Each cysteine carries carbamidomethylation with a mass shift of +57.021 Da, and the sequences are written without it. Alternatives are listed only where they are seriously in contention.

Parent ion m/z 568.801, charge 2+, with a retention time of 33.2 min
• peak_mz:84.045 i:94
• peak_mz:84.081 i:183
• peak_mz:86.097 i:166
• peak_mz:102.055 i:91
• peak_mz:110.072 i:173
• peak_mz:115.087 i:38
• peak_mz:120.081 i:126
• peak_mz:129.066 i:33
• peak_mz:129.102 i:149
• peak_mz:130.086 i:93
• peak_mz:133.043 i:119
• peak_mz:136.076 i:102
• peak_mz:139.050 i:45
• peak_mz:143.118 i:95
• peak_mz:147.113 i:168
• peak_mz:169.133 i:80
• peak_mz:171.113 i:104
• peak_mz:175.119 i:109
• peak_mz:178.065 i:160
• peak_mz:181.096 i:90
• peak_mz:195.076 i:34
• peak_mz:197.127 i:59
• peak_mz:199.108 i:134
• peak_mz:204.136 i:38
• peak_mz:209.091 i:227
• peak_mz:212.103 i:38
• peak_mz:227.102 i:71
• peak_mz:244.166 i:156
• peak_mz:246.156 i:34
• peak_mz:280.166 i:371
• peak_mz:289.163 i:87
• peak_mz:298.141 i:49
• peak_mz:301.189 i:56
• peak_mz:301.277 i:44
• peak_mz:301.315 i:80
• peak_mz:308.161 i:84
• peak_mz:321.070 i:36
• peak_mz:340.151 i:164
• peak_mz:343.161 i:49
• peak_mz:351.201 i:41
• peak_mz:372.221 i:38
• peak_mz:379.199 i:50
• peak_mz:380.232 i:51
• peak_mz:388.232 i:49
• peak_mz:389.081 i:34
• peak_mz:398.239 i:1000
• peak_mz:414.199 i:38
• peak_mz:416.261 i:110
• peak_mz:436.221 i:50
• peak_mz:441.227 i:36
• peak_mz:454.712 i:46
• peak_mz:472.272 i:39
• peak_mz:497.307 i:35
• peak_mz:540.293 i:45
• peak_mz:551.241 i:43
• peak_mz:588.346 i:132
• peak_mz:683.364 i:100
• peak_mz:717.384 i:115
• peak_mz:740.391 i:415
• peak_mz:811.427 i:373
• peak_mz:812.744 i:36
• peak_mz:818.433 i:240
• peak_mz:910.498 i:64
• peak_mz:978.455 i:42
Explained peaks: 84.045 immonium E-H2O | 84.081 immonium K-NH3 | 102.055 a1 | 129.066 int(AG) | 129.102 y1-H2O | 130.086 y1-NH3 | 143.118 int(VA-CO) | 147.113 y1 | 169.133 int(PV-CO) | 171.113 int(VA) | 197.127 int(PV) | 199.108 a2 | 209.091 b2-H2O | 227.102 b2 | 244.166 y2 | 301.189 y3 | 308.161 b3-H2O | 343.161 int(VAGD) | 351.201 int(VPGP) | 379.199 b4-H2O | 398.239 y4 | 436.221 b5-H2O | 497.307 y5 | 551.241 b6-H2O | 740.391 y8 | 811.427 y9 | 910.498 y10
Interpretation: EPVAGDAVPGPK
Assignment confidence: confident, 99%
Lower-ranked matches: none
Mods: none
Bond coverage: 8 of 11
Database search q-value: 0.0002
Protein's organism: Homo sapiens
Observed mass: 1135.587 Da
Residues whose order the peaks leave open: E1-P2, G5-A7
Likely interfering peptide: CCTESLVNR (2+), giving 175.119 y1 | 289.163 y2 | 321.070 b2 | 388.232 y3 | 588.346 y5 | 717.384 y6 | 818.433 y7

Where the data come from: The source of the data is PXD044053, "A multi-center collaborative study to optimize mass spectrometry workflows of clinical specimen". Organism of origin: Homo sapiens. enzyme=trypsin. The spectra were recorded with HCD fragmentation.